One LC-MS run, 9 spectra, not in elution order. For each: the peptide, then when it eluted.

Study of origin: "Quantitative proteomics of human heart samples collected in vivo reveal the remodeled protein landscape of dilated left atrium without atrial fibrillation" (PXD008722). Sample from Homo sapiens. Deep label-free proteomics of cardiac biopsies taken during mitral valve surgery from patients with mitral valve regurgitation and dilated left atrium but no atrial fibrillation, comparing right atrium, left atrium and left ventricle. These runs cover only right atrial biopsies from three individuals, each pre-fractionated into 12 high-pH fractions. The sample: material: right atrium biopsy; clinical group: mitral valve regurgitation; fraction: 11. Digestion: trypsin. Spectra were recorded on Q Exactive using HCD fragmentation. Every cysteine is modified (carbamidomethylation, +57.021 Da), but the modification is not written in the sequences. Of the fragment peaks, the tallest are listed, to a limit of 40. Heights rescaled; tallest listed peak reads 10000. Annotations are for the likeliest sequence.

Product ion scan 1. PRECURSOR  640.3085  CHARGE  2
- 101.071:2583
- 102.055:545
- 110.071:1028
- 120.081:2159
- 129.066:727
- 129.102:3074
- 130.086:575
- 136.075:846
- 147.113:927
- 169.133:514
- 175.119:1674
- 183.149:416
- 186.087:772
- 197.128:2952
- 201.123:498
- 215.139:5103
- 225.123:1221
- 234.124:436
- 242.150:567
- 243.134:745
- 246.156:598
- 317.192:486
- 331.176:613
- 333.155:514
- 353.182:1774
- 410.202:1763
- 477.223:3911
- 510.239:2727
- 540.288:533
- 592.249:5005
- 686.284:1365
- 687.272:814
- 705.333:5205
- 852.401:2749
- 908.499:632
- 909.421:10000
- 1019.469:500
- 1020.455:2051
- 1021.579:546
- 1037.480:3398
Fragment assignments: y1 +R (175.119), y2 +A (246.156), y3 +A (317.192), y4 +C (477.223), y5 +D (592.249), y6 +L (705.333), y7 +F (852.401), y8 +G (909.421), y9 +Q (1037.480), b2 +EI (243.134), y9-H2O (1019.469), y9-NH3 (1020.455), y9-H2O^2 (510.239), b2-H2O (225.123), b3-H2O (353.182), b4-H2O (410.202), a1 (102.055), a2 (215.139), QG internal (186.087), IQ internal (242.150), QGF internal (333.155), imm Q (101.071), imm F (120.081)
Peptide: EIQGFLDCAAR
Probability: 0.99
tR = 39.0 min

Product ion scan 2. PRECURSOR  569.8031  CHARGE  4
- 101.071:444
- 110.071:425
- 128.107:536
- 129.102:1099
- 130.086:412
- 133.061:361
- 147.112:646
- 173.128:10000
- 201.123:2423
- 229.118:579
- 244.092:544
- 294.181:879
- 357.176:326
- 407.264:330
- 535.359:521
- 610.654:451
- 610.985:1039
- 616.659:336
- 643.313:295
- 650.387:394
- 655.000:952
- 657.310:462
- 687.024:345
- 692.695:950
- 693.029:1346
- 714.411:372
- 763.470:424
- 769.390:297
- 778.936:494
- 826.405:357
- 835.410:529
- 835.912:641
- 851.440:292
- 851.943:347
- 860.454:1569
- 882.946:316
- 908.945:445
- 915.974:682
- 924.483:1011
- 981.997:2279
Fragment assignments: y1 +K (147.112), y2 +F (294.181), y3 +I (407.264), y4 +K (535.359), y5 +D (650.387), y6 +L (763.470), y13^2 (860.454), y14^2 +Q (924.483), y14^3 (616.659), y15^2 +D (981.997), y15^3 (655.000), y16^3 +I (692.695), b2 +SI (201.123), y1-H2O (129.102), y1-NH3 (130.086), y13-NH3^2 (851.943), y14-NH3^2 (915.974), a2 (173.128), ID internal (229.118), DQ internal (244.092), IDQ internal (357.176), imm Q (101.071), imm H (110.071), y16^3 M+1 (693.029)
Peptide: SIIDQYELREEHLDKIFK
Probability: 0.99
tR = 48.6 min

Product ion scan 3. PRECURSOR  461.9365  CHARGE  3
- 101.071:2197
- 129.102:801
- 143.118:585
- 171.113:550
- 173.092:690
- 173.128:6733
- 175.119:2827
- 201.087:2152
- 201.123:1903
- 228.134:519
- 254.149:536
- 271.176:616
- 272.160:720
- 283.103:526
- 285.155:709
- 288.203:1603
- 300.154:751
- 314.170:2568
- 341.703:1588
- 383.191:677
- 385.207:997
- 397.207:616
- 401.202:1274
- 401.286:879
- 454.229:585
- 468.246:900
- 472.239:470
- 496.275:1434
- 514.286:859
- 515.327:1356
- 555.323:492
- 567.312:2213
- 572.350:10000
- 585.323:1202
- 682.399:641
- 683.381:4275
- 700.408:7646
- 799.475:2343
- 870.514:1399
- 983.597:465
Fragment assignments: y1 +R (175.119), y2 +L (288.203), y3 +L (401.286), y4 +N (515.327), y5 +G (572.350), y6 +Q (700.408), y7 +V (799.475), y8 +A (870.514), y9 +L (983.597), b2 +TV (201.123), b3 +A (272.160), b4 +E (401.202), b5 +L (514.286), b6 +A (585.323), y2-NH3 (271.176), y5-NH3 (555.323), y6-NH3 (683.381), b3-H2O (254.149), b4-H2O (383.191), b5-H2O (496.275), b6-H2O (567.312), a2 (173.128), VA-CO internal (143.118), VA internal (171.113), AE-CO internal (173.092), AE internal (201.087), VQ internal (228.134), VQG internal (285.155), VAE internal (300.154), AEL internal (314.170), AELA internal (385.207), imm Q (101.071)
Peptide: TVAELAVQGNLLR
Probability: 0.99
tR = 46.9 min

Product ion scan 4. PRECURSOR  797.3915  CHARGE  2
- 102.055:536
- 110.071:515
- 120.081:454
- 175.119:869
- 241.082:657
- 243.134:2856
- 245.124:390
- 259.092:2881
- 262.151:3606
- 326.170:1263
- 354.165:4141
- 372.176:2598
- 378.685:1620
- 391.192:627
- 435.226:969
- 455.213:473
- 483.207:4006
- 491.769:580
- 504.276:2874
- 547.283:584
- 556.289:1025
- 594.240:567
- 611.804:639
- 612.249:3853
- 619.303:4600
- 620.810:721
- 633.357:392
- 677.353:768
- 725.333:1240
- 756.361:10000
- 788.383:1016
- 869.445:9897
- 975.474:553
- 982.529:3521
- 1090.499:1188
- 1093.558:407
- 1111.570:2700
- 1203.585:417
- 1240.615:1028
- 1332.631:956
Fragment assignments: y1 +R (175.119), y2 +S (262.151), y3 +E (391.192), y4 +L (504.276), y5 +D (619.303), y6 +H (756.361), y6^2 (378.685), y7 +L (869.445), y7^2 (435.226), y8 +I (982.529), y8^2 (491.769), y9 +E (1111.570), y9^2 (556.289), y10 +E (1240.615), y10^2 (620.810), y11^2 +L (677.353), b2 +(-17.03)-QE (241.082), b3 +L (354.165), b4 +E (483.207), b5 +E (612.249), b6 +I (725.333), b8 +LH (975.474), b9 +D (1090.499), b10 +L (1203.585), b11 +E (1332.631), y2-NH3 (245.124), y9-H2O (1093.558), y9-H2O^2 (547.283), y10-H2O^2 (611.804), b5-H2O (594.240), a3 (326.170), a4 (455.213), precursor-H2O^2 (788.383), EL internal (243.134), EE internal (259.092), ELE internal (372.176), imm E (102.055), imm H (110.071)
Peptide: (-17.03)-QELEEILHDLESR
Probability: 0.99
tR = 57.7 min

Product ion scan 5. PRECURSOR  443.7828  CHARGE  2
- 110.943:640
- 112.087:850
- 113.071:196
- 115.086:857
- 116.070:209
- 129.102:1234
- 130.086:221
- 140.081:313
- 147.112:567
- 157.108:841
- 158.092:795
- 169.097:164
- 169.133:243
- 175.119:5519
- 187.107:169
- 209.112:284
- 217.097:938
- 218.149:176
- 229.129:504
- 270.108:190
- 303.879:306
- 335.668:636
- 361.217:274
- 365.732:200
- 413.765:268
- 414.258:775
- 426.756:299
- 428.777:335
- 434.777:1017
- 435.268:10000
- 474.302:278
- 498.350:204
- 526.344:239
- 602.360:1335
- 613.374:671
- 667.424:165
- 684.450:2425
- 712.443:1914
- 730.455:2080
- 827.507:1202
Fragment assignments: y1 +R (175.119), y3 +SV (361.217), y4 +I (474.302), y5 +Q (602.360), y6 +K (730.455), y6^2 (365.732), b4 (526.344), b5 +S (613.374), b6 +V (712.443), y1-H2O (157.108), y1-NH3 (158.092), a4 (498.350), a6 (684.450), precursor-H2O^2 (434.777), precursor-NH3^2 (435.268), SV-H2O internal (169.097), SV internal (187.107), imm R-NH3 (112.087)
Peptide: RKQISVR
Probability: 0.99
tR = 4.8 min

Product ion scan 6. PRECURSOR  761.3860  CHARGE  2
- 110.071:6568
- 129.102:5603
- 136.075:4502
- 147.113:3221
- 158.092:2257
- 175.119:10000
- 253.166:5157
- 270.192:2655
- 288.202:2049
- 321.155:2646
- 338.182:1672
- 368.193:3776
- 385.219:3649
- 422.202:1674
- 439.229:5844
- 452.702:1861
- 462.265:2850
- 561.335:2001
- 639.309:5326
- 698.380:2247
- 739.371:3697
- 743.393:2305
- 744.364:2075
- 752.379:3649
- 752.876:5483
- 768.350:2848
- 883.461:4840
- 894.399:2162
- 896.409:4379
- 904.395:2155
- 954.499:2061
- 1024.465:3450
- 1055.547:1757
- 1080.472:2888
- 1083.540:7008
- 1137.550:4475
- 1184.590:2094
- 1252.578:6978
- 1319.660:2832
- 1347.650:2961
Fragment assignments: y1 +R (175.119), y2 +Y (338.182), y3 +T (439.229), y5 +AE (639.309), y6 +E (768.350), y7 +Q (896.409), y8 +Q (1024.465), y9 +L (1137.550), y10 +D (1252.578), b2 +LR (270.192), b3 +D (385.219), b7 (883.461), b8 +A (954.499), b9 +E (1083.540), b10 +T (1184.590), b11 +Y (1347.650), y1-NH3 (158.092), y2-NH3 (321.155), y3-NH3 (422.202), b2-NH3 (253.166), b3-NH3 (368.193), a9 (1055.547), a11 (1319.660), precursor-H2O^2 (752.379), precursor-NH3^2 (752.876), imm Y (136.075)
Peptide: LRDLQQEAETYR
Probability: 0.99
tR = 25.8 min

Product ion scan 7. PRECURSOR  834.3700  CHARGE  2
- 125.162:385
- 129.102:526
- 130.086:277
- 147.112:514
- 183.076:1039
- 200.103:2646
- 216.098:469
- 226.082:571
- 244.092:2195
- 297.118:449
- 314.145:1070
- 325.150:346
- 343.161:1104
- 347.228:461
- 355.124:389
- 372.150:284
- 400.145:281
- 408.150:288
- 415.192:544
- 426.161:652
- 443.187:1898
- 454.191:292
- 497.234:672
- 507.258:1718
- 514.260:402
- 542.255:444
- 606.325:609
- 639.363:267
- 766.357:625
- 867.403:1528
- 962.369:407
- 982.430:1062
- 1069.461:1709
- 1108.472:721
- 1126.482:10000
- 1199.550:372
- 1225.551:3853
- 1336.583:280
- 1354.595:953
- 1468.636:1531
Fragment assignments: y1 +K (147.112), y3 +TV (347.228), y4 +C (507.258), y5 +V (606.325), y6 +C (766.357), y7 +T (867.403), y8 +D (982.430), y9 +S (1069.461), y10 +G (1126.482), y11 +V (1225.551), y12 +E (1354.595), y13 +N (1468.636), b2 +AQ (200.103), b3 +N (314.145), b4 +E (443.187), b5 +V (542.255), y1-H2O (129.102), y1-NH3 (130.086), y10-H2O (1108.472), y12-H2O (1336.583), b2-NH3 (183.076), b3-NH3 (297.118), b4-NH3 (426.161), a4 (415.192), a5 (514.260), NE-CO internal (216.098), NE-H2O internal (226.082), NE internal (244.092), NEV-H2O internal (325.150), NEV internal (343.161), QNE internal (372.150)
Peptide: AQNEVGSDTCVCTVK
Probability: 0.99
tR = 19.7 min

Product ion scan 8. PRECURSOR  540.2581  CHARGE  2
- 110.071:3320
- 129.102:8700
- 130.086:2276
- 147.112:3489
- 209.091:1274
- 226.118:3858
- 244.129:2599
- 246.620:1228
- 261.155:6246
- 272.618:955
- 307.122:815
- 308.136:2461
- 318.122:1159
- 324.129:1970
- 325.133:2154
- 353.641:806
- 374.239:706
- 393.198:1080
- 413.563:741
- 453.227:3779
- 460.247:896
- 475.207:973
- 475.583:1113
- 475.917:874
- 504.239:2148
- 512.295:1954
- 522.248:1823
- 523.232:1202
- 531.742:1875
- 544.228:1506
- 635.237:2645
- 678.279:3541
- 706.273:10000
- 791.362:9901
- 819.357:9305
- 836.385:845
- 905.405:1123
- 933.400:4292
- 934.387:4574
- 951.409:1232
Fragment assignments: y1 +K (147.112), y2 +N (261.155), y3 +I (374.239), b4 (475.207), b5 +C (635.237), b5^2 (318.122), b6 +A (706.273), b6^2 (353.641), b7 +I (819.357), b8 +N (933.400), y1-H2O (129.102), y1-NH3 (130.086), y2-NH3 (244.129), a6 (678.279), a7 (791.362), a8 (905.405), precursor-NH3^2 (531.742)
Peptide: RGTCCAINK
Probability: 0.99
tR = 6.0 min

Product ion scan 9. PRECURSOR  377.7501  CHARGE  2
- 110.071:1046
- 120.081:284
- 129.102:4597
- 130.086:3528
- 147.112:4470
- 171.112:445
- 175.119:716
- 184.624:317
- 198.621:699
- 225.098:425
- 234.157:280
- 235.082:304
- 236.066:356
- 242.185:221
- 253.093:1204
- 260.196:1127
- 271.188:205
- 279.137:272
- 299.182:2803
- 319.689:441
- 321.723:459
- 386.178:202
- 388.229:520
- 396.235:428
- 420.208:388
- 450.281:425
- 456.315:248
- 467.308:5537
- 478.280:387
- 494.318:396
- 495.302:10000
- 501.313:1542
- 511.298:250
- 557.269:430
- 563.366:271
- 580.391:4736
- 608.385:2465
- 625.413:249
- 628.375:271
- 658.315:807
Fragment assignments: y1 +K (147.112), y2 +I (260.196), y4 +PV (456.315), b3 +RAA (299.182), b4 +P (396.235), b4^2 (198.621), b5 +V (495.302), b6 +I (608.385), y1-H2O (129.102), y1-NH3 (130.086), y2-H2O (242.185), b5-NH3 (478.280), a3 (271.188), a5 (467.308), a6 (580.391)
Peptide: RAAPVIK
Probability: 0.90
tR = 7.6 min